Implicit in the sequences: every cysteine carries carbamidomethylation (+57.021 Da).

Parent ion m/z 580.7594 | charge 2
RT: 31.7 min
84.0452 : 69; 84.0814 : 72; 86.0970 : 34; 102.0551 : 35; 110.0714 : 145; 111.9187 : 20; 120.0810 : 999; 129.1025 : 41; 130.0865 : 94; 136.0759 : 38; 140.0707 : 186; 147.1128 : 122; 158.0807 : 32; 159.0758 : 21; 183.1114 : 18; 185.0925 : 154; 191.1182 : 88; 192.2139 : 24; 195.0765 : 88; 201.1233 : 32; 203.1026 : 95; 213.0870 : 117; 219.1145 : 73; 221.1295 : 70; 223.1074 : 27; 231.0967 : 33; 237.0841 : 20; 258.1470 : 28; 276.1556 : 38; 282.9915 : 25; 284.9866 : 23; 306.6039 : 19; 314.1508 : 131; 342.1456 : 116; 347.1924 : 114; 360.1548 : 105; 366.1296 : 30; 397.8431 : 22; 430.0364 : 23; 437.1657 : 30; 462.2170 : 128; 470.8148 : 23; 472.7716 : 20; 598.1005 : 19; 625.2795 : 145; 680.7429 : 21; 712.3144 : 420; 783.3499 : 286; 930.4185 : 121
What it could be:
  ETFASYDAEK (prob. 99%)
Chemical formula: C51H73N11O20 | Calculated mass: 1159.5033 Da | Mass error: +0.8 ppm | Observed mass: 1159.504 Da
Peak labels:
84.0452 : 69 "immonium E-H2O"; 84.0814 : 72 "immonium K-NH3"; 86.0970 : 34 "unknown"; 102.0551 : 35 "a1"; 110.0714 : 145 "unknown"; 111.9187 : 20 "unknown"; 120.0810 : 999 "immonium F"; 129.1025 : 41 "y1-H2O"; 130.0865 : 94 "y1-NH3"; 136.0759 : 38 "immonium Y"; 140.0707 : 186 "unknown"; 147.1128 : 122 "y1"; 158.0807 : 32 "unknown"; 159.0758 : 21 "int. AS"; 183.1114 : 18 "unknown"; 185.0925 : 154 "unknown"; 191.1182 : 88 "int. FA-CO"; 192.2139 : 24 "unknown"; 195.0765 : 88 "unknown"; 201.1233 : 32 "unknown"; 203.1026 : 95 "a2"; 213.0870 : 117 "b2-H2O"; 219.1145 : 73 "int. FA"; 221.1295 : 70 "unknown"; 223.1074 : 27 "unknown"; 231.0967 : 33 "b2"; 237.0841 : 20 "unknown"; 258.1470 : 28 "y2-H2O"; 276.1556 : 38 "y2"; 282.9915 : 25 "unknown"; 284.9866 : 23 "unknown"; 306.6039 : 19 "unknown"; 314.1508 : 131 "unknown"; 342.1456 : 116 "unknown"; 347.1924 : 114 "y3"; 360.1548 : 105 "b3-H2O"; 366.1296 : 30 "int. SYD"; 397.8431 : 22 "unknown"; 430.0364 : 23 "unknown"; 437.1657 : 30 "int. ASYD"; 462.2170 : 128 "y4"; 470.8148 : 23 "unknown"; 472.7716 : 20 "unknown"; 598.1005 : 19 "unknown"; 625.2795 : 145 "y5"; 680.7429 : 21 "unknown"; 712.3144 : 420 "y6"; 783.3499 : 286 "y7"; 930.4185 : 121 "y8"

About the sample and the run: Conditions of this sample: organism: Helicobacter pylori. Proteins were cut into peptides with trypsin.